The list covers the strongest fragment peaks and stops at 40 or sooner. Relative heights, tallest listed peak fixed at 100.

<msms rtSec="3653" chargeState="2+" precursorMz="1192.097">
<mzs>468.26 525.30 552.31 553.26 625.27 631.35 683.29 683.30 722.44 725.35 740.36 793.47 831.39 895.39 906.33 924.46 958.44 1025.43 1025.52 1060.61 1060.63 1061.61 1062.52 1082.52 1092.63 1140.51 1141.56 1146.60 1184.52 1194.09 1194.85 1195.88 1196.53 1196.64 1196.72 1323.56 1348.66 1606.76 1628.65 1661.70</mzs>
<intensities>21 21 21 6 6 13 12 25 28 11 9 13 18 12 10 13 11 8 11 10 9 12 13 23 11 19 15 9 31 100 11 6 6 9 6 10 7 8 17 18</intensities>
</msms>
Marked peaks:
722.44 → y6
793.47 → y7 +A
1060.63 → y10 +PIG
683.29 → b5
895.39 → b7 +PD
1323.56 → b11
831.39 → b15^2+
Putative IDs:
#1 HEWVMPDEALDPIGAPPRPQK 90%
Theoretical neutral mass: 2382.1791 Da
Share of listed intensity explained: 17%
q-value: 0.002

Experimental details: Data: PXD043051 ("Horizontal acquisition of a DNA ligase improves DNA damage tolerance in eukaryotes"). Origin (species): Adineta vaga. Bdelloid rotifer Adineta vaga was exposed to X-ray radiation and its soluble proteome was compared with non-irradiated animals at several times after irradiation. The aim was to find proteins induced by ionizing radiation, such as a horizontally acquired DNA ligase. The sample: material: whole animal soluble protein extract. Protease used: trypsin. Instrument used: timsTOF Pro.